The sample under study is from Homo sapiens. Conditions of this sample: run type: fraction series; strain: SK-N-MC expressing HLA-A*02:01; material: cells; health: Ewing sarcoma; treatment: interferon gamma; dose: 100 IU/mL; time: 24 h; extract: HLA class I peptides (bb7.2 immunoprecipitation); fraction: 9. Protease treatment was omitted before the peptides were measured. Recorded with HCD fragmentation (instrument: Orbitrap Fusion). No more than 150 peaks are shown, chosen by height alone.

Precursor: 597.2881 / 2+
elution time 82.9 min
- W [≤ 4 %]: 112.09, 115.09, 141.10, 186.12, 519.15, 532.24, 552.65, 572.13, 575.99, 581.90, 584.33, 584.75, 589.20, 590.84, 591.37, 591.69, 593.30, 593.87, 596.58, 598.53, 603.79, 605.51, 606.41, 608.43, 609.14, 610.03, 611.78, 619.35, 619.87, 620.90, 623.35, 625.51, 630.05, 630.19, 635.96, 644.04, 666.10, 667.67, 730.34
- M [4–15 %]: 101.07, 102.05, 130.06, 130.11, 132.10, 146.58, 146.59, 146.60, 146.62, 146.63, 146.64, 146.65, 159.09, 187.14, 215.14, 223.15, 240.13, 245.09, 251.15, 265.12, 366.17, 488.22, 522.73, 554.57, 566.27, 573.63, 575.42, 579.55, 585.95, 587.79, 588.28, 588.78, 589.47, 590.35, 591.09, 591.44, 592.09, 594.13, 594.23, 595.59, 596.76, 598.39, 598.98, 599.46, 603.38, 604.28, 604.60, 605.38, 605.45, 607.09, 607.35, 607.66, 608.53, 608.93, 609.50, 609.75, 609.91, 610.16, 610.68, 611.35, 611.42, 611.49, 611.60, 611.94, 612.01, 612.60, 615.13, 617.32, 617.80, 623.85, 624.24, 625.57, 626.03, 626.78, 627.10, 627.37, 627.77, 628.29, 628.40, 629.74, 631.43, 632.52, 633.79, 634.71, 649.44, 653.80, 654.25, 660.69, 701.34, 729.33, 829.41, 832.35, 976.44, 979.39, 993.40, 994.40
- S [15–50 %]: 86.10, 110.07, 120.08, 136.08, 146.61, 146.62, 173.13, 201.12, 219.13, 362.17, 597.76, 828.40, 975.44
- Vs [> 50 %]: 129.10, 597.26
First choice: HLWEYVM[Oxidation]SI, 0.99
Modifications: oxidation on M7
Molecular formula: C56H80N12O15S
Monoisotopic mass: 1192.5587 Da
Mass error: +2.5 ppm
Cleavages seen: 6 of 8
Species: Homo sapiens
Ion assignments:
* 132.10 = y1
* 219.13 = y2
* 366.17 = y3
* 251.15 = b2
* 566.27 = b4
* 729.33 = b5
* 828.40 = b6
* 975.44 = b7
* 488.22 = b7 2+
* 201.12 = y2-H2O
* 522.73 = b8-H2O 2+
* 223.15 = a2
* 701.34 = a5
* 588.28 = p-H2O 2+
* 86.10 = L/I immonium
* 102.05 = E immonium
* 110.07 = H immonium
* 136.08 = Y immonium
* 159.09 = W immonium
* 588.78 = p-H2O 2+ M+1
* 730.34 = b5 M+1
* 829.41 = b6 M+1
* 976.44 = b7 M+1